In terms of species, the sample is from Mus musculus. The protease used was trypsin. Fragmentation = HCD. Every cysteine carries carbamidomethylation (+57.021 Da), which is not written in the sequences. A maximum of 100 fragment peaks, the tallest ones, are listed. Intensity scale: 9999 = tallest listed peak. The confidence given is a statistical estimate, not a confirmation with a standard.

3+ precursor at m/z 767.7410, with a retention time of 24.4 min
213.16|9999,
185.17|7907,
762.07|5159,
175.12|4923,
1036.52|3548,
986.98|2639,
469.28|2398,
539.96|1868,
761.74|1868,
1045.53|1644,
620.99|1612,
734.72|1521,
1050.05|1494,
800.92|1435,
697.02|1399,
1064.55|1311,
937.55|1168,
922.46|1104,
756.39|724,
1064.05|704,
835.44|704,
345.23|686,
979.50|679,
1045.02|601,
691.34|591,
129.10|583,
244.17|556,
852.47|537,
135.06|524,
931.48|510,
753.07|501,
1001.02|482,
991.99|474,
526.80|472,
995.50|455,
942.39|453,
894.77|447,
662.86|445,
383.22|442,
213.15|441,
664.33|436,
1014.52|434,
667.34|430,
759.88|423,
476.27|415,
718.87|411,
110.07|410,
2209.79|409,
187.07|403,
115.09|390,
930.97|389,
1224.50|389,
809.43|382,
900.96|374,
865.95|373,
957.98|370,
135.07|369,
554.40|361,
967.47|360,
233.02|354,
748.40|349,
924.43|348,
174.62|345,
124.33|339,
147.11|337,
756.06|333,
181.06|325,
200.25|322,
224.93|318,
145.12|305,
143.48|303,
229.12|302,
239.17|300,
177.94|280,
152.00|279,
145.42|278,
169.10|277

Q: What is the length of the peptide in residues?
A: It has 20 residues.

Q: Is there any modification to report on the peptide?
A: No, there is none to report.

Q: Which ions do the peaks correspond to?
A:
ion	m/z
y1 +R	175.12
y3 +AV	345.23
y6^2 +YTR	383.22
y7 +S	852.47
y8^2 +V	476.27
y9^2 +T	526.80
y12^2 +GSQ	662.86
y14^2 +HR	809.43
y16^2 +NE	930.97
y17^2 +E	995.50
y18^2 +V	1045.02
y18^3	697.02
y19^3 +L	734.72
b2 +VL	213.16
b16^2	900.96
b18^2 +RA	1014.52
b19^2 +V	1064.05
y7-NH3	835.44
y14-NH3^2	800.92
y16-NH3^2	922.46
y17-NH3^2	986.98
y18-NH3^2	1036.52
b6-NH3	667.34
b14-H2O^2	759.88
a2	185.17
parent-H2O^3	761.74
parent-NH3^3	762.07
internal-VE	229.12
immonium H	110.07
y16^2+i	931.48
b19^2+i	1064.55

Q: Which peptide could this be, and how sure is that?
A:
1) VLVENEHRGSQTVSYTRAVR (very high)